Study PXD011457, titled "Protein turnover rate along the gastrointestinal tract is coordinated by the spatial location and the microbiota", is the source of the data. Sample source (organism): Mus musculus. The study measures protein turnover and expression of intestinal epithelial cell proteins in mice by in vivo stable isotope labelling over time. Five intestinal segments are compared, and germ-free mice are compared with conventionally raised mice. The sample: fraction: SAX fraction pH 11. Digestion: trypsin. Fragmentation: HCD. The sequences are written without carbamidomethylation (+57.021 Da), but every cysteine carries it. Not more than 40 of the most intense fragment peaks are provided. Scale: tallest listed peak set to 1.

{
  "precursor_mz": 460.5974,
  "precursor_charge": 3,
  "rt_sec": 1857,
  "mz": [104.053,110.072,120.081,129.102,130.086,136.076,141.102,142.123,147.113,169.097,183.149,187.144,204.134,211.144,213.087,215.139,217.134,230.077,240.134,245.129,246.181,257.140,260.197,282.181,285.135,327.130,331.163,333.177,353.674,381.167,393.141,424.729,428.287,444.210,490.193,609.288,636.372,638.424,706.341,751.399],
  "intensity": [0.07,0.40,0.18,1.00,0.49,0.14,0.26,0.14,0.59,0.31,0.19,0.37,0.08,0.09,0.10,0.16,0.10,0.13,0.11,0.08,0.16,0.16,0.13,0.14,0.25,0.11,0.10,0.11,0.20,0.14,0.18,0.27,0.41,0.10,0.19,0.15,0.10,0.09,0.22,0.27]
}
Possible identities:
#1 HFNSQKPIPAIK 90%
Modifications: none | Monoisotopic mass: 1378.7721 Da | Error: -1.3 ppm | Backbone bonds with an ion: 5 of 11 | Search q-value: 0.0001 | Protein's organism: Mus musculus | Order not fixed by the main ion series: H1-F2, N3-K6, P7-I8, P9-A10
Peak identities: 110.07: imm(H), 120.08: imm(F), 129.10: y1-H2O, 130.09: y1-NH3, 147.11: y1, 257.14: a2, 260.20: y2, 282.18: IPA internal, 285.14: b2, 381.17: b3-H2O, 428.29: y4, 638.42: y6